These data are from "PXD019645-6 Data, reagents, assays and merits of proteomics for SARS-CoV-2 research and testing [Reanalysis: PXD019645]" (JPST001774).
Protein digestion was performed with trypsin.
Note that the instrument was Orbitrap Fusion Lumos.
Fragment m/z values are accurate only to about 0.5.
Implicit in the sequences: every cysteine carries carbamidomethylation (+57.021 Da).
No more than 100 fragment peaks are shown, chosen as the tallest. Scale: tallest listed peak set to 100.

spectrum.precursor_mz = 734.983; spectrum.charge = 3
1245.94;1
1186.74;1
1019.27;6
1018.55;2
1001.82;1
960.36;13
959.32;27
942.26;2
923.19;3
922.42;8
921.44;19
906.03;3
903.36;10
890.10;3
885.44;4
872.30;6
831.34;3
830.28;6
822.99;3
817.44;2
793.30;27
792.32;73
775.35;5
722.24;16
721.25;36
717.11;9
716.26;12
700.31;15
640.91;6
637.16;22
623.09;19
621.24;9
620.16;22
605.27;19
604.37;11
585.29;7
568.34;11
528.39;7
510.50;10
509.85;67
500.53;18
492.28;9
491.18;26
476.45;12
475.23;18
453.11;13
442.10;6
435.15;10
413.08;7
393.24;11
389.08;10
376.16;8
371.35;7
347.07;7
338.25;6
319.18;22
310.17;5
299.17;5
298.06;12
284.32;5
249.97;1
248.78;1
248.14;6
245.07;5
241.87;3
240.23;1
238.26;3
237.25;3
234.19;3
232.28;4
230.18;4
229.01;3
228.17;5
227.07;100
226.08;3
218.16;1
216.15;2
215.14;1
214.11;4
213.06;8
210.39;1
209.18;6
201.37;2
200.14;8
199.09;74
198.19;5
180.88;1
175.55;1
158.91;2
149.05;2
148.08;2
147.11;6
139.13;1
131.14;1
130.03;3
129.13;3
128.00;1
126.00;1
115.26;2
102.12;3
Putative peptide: KSCVEEPEPEPEATEGDGDK
Confidence: 99%
Monoisotopic mass: 2201.9270 Da
Intensity explained: 55%
Observed mass: 2201.927 Da
Marked peaks: 147.11 y1, 319.18 y3, 491.18 y5, 620.16 y6, 721.25 y7, 792.32 y8, 921.44 y9, 509.85 y10(2+), 623.09 y12(2+), 216.15 b2, 376.16 b3, 475.23 b4, 238.26 b4(2+), 604.37 b5, 830.28 b7, 959.32 b8, 885.44 b16(2+), 129.13 y1-H2O, 245.07 y2-NH3, 775.35 y8-NH3, 903.36 y9-H2O, 198.19 b2-H2O, 199.09 b2-NH3, 716.26 b6-NH3, 492.28 y5 iso1, 621.24 y6 iso1, 722.24 y7 iso1, 793.30 y8 iso1, 831.34 b7 iso1, 922.42 y9 iso1, 960.36 b8 iso1